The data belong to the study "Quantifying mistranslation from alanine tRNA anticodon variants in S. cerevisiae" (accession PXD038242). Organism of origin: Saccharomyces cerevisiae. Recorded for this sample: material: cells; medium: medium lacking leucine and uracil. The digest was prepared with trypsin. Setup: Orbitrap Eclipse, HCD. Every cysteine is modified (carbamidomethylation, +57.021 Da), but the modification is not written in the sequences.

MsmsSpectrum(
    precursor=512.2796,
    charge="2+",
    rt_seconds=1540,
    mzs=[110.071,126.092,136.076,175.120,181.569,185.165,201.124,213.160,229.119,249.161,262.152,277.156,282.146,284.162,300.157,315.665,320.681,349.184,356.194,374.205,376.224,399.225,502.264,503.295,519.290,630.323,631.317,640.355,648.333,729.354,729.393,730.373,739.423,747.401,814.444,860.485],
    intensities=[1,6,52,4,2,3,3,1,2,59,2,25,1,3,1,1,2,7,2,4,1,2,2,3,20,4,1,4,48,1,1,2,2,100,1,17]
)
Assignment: YLVEK(ac)SSR
Posterior probability: 0.99
Modifications: acetylation on K5 | Explained intensity: 94% | Cleavages seen: 7 of 7 | Source protein: UTP--glucose-1-phosphate uridylyltransferase (UGP1, P32861) | Position in protein: 62-69 | Taxon: Saccharomyces cerevisiae | Measured neutral mass: 1022.545 Da | Order taken from the database: none
What each peak is: 175.120 y1; 262.152 y2; 349.184 y3; 519.290 y4; 648.333 y5; 747.401 y6; 374.205 y6^2; 860.485 y7; 277.156 b2; 376.224 b3; 502.264 y4-NH3; 630.323 y5-H2O; 315.665 y5-H2O^2; 729.393 y6-H2O; 730.373 y6-NH3; 249.161 a2; 185.165 int(LV-CO); 201.124 int(VE-CO); 213.160 int(LV); 229.119 int(VE); 282.146 int(EK(ac)-H2O); 300.157 int(EK(ac)); 399.225 int(VEK(ac)); 126.092 imm K(ac)-NH3; 136.076 imm Y